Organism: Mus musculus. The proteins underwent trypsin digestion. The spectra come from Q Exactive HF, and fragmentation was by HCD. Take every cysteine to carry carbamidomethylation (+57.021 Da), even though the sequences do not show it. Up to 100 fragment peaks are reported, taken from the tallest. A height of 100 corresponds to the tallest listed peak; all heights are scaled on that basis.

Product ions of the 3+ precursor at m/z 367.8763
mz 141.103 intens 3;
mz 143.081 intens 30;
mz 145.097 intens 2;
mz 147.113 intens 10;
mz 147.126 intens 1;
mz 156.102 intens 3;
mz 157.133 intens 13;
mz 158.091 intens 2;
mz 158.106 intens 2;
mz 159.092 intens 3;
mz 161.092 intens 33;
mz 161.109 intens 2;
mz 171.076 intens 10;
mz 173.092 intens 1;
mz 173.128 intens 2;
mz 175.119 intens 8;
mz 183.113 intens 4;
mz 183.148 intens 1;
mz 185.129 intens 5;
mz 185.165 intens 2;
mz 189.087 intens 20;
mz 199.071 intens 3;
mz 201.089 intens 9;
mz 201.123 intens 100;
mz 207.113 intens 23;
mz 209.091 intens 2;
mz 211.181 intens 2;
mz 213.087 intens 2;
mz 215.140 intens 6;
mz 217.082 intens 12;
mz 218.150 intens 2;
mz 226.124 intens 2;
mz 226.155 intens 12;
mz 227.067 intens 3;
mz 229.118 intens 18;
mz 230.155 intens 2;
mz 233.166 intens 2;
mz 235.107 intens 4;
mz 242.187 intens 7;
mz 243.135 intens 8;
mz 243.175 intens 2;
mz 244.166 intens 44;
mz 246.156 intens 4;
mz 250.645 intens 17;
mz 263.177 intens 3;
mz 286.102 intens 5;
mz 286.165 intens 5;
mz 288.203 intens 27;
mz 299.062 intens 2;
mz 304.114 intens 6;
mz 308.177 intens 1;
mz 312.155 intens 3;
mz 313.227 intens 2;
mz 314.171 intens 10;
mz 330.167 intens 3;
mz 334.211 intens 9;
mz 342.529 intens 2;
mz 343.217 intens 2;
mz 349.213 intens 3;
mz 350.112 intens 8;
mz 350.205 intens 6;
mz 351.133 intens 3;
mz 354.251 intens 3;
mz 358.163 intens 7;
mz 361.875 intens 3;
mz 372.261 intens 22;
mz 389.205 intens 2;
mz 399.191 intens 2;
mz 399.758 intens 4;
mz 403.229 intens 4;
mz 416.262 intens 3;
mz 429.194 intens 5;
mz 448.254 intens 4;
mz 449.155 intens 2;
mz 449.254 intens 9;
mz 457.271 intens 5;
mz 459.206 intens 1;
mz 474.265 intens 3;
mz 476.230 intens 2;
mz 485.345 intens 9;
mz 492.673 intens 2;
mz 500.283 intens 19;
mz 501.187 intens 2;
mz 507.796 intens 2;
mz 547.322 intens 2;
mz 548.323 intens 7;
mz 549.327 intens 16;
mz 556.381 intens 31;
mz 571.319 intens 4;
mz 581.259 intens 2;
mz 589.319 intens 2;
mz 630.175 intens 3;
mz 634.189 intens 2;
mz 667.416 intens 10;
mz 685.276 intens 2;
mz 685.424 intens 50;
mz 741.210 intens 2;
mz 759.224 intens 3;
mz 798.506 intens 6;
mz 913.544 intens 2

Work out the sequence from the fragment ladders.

The precursor has m/z 367.8763 and charge 3+, which gives a neutral mass of 1100.607 Da.

The y ions, taken from the C-terminus, build up from water plus a proton (19.018):
y1 147.113: +128.095 = K
y2 244.166: +97.053 = P
y3 372.261: +128.095 = K
y4 485.345: +113.084 = L/I
y5 556.381: +71.036 = A
y6 685.424: +129.043 = E
y7 798.506: +113.082 = L/I
y8 913.544: +115.038 = D
Between the last y ion and the whole peptide (MH+): 188.07 = a gap that may be G + M, or S + T (this step gives no order)

b ladder, starting at 1.007 for a proton, read from the N-terminus:
b2 189.087: +188.080 = a gap that may be G + M, or S + T (this step gives no order)
b3 304.114: +115.027 = D

Partial sequence: [188.080]DLEALKPK. Any L could be I.

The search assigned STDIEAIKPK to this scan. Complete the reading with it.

ST weighs 188.080, for the gap of 188.080.
The peptide's calculated mass is 1100.608 Da.

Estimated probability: 99%
Assignments: 147.113: y(1), 244.166: y(2), 372.261: y(3), 485.345: y(4), 243.175: y(4)++, 556.381: y(5), 685.424: y(6), 343.217: y(6)++, 798.506: y(7), 399.758: y(7)++, 913.544: y(8), 457.271: y(8)++, 507.796: y(9)++, 189.087: b(2), 304.114: b(3), 226.155: y(2)-H2O, 354.251: y(3)-H2O, 667.416: y(6)-H2O, 334.211: y(6)-H2O++, 171.076: b(2)-H2O, 286.102: b(3)-H2O, 399.191: b(4)-H2O, 161.092: a(2), 361.875: precursor-H2O+++, 312.155: int. TDI-H2O, 314.171: int. IEA, 330.167: int. TDI, 358.163: int. DIE, 459.206: int. TDIE